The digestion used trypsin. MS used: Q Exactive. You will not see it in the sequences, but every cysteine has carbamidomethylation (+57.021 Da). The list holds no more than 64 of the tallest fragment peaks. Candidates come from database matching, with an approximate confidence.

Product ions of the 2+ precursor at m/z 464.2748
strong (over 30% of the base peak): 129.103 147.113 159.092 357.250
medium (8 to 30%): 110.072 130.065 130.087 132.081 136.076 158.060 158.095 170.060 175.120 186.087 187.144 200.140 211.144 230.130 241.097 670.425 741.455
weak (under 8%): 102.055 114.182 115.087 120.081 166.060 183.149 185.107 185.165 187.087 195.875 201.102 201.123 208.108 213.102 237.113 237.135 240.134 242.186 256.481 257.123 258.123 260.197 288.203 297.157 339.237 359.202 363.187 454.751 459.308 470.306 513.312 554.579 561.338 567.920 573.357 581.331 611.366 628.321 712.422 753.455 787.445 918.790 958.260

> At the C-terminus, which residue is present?
It is lysine (K).

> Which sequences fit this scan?
WANAKPLK (prob. 99%)

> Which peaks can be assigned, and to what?
129.103 y1-H2O+; 159.092 imm. W; 357.250 y3+; 147.113 y1+; 130.087 y1-NH3+; 230.130 a2+; 741.455 y7+; 670.425 y6+; 260.197 y2+; 258.123 b2+; 257.123 internal ANA; 339.237 y3-H2O+; 242.186 y2-H2O+